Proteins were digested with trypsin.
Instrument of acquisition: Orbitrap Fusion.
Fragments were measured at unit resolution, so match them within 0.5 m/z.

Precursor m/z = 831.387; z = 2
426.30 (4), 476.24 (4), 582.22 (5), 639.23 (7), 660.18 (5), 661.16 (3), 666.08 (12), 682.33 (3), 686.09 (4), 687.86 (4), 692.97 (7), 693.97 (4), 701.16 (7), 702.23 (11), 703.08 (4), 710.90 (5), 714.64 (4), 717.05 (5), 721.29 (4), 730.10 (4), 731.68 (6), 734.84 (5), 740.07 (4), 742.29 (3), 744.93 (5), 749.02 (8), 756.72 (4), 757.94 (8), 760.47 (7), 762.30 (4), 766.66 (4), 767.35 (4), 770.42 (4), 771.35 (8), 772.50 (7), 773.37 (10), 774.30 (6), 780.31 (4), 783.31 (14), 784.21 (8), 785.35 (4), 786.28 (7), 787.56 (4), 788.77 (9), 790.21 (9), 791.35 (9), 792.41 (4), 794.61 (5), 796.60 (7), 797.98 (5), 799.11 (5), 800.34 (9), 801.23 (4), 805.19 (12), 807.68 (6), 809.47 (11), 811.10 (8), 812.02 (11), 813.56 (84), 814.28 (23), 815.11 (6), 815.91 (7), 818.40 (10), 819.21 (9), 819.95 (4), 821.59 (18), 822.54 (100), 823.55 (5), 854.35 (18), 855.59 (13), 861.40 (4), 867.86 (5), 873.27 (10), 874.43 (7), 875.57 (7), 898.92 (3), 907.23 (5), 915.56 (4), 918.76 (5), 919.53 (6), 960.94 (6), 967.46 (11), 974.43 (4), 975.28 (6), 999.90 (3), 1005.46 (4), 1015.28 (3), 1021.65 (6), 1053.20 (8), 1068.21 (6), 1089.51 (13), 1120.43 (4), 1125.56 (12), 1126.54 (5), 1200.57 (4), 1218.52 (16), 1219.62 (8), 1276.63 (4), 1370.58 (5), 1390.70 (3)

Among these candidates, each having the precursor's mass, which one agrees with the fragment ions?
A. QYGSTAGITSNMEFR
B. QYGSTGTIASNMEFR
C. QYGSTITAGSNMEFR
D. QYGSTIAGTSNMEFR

B, peptide QYGSTGTIASNMEFR. The b and y ions that match come to 6 for A, 9 for B, 7 for C and 7 for D.

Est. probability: 98%
Peak annotations:
582.22 y4
783.31 y6
784.21 y6 M+1
790.21 b8-H2O
822.54 precursor-H2O²⁺
854.35 y7
861.40 b9-H2O
967.46 y8
1125.56 y10
1126.54 y10 M+1
1370.58 y13